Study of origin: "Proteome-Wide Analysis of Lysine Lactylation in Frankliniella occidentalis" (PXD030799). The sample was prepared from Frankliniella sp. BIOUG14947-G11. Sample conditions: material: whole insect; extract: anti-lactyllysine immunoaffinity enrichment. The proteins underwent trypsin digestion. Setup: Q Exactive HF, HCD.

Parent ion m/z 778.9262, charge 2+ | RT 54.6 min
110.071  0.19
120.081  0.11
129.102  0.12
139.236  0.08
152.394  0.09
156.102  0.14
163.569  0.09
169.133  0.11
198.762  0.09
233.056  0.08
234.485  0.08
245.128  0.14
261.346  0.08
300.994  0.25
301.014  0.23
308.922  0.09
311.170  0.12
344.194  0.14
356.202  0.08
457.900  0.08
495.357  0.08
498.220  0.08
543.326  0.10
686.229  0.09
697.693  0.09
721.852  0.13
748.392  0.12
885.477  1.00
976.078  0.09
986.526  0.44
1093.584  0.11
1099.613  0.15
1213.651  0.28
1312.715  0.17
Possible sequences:
  FPVNLTPGENVITR (90%)
Mods: none
Matched intensity: 48%
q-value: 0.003
Protein match: Allergen Cr-PI-like (LOC113208947, A0A6J1SMP2)
Position in protein: 732-745
Neutral mass: 1555.838 Da
Peak identities: 885.477 [y8], 986.526 [y9], 1099.613 [y10], 1213.651 [y11], 1312.715 [y12], 245.128 [b2], 344.194 [b3], 311.170 [internal-PVN], 120.081 [F immonium]